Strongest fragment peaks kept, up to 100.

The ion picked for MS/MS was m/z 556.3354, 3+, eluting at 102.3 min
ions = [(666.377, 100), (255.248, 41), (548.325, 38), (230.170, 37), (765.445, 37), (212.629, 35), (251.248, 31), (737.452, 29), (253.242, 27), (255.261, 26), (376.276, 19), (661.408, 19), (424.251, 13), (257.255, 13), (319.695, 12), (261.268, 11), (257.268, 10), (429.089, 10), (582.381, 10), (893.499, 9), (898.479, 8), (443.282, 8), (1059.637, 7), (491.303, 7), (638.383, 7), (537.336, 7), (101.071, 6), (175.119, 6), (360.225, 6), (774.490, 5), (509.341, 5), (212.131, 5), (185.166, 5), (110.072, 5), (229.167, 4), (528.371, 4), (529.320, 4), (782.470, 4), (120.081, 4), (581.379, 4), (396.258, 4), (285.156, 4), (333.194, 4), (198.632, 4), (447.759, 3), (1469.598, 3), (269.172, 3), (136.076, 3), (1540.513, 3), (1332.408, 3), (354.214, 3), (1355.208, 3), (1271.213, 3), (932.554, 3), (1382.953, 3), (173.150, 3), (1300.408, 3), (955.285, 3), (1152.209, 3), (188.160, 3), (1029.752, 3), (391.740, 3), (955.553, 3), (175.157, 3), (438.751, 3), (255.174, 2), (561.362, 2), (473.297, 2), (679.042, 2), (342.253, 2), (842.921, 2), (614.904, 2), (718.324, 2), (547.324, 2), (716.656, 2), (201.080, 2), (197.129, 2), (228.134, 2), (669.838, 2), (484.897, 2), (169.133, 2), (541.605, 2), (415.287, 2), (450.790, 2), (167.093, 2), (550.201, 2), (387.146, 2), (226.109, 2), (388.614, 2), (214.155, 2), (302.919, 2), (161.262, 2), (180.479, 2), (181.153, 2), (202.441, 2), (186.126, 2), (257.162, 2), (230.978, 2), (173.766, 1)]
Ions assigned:
| m/z | ion |
|---|---|
| 376.276 | y1 |
| 491.303 | y2 |
| 548.325 | y3 |
| 661.408 | y4 |
| 774.490 | y5 |
| 424.251 | b1 |
| 212.629 | b1^2 |
| 537.336 | b2 |
| 269.172 | b2^2 |
| 666.377 | b3 |
| 765.445 | b4 |
| 893.499 | b5 |
| 473.297 | y2-H2O |
| 396.258 | a1 |
| 509.341 | a2 |
| 638.383 | a3 |
| 737.452 | a4 |
| 228.134 | internal VQ |
| 101.071 | Q immonium |
| 110.072 | H immonium |
| 230.170 | cleaved tag |
Candidates, best first: {"(tmt)-H(cam)IEVQILGDK(tmt)": "90%"}
Elemental formula: C69[13C]8H129N17[15N]2O21; Monoisotopic mass: 1665.9820 Da; Mass error: +1.4 ppm; Explained intensity: 50%; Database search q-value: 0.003; Observed mass: 1665.984 Da

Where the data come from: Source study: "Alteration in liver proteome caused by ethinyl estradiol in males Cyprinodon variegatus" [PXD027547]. The sample under study is from Cyprinodon variegatus. Sample conditions: run type: fraction series; material: liver; sex: male; TMT mix: 5 ethinyl estradiol 100 ng/L pools and 5 solvent control (DMSO) pools; time: 7 days exposure. The digestion used trypsin. MS instrument: LTQ Orbitrap Elite.